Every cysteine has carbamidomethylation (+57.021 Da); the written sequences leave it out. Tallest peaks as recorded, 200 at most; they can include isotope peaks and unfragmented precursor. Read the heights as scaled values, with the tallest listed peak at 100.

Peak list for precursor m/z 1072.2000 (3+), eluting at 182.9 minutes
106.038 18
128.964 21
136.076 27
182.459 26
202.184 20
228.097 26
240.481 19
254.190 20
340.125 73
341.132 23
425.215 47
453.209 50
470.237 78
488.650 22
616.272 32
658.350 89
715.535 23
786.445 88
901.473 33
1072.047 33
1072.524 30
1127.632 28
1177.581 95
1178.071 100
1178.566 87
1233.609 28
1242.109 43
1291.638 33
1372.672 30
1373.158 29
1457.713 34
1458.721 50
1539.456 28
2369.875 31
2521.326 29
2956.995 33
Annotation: y6 658.35, y7 786.45, y8 901.47, y10 1127.63, y20(2+) 1177.58, y23(2+) 1372.67, b4 470.24, b3-NH3 340.13, b4-NH3 453.21, b5-NH3 616.27, imm. Y 136.08
Matches:
1) QNNLYVQPYACYELGCLLLDKPETVGR picked at isotope +1, low, 55%
2) another sequence or form, low, 45%
Neutral mass: 3213.578 Da (M+1 peak)

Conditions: Species sampled: Homo sapiens. Recorded for this sample: material: cell line. The digesting enzyme was trypsin. Fragmentation was carried out by HCD.